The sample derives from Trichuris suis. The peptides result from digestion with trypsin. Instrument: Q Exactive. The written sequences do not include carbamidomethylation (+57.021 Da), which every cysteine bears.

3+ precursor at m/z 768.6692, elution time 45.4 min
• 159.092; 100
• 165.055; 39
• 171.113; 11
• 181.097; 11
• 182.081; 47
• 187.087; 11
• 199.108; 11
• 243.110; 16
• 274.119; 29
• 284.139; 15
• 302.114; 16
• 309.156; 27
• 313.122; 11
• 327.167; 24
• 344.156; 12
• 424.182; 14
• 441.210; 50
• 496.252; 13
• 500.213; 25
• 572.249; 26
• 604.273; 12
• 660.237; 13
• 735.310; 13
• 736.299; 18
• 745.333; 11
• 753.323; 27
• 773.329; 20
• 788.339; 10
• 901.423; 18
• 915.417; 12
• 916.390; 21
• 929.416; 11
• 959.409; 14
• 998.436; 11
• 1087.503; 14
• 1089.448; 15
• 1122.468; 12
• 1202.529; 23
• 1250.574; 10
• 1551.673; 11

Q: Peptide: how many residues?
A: Residues: 17.

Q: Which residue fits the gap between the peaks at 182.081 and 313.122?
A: The spacing comes out at 131.041. That corresponds to methionine (M), residue mass 131.040.

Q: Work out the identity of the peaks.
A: 182.081 is y1, 313.122 is y2, 753.323 is y6, 916.390 is y7, 302.114 is b2, 929.416 is b7, 1089.448 is b8, 1202.529 is b9, 1551.673 is b11, 735.310 is y6-H2O, 736.299 is y6-NH3, 274.119 is a2, 901.423 is a7, 171.113 is int PT-CO, 181.097 is int PT-H2O, 199.108 is int PT, 243.110 is int QN, 284.139 is int PW, 309.156 is int PTQ-H2O, 327.167 is int PTQ, 344.156 is int TQN, 441.210 is int PTQN, 500.213 is int PWTD, 572.249 is int PTQNM, 773.329 is int PWTDCL, 159.092 is imm. W

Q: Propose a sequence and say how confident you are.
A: DWKPWTDCLWYPTQNMY
Estimated probability: 99%
Other candidates: none found

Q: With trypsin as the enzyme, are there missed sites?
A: None.

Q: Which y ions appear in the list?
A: y1, y2, y6 and y7.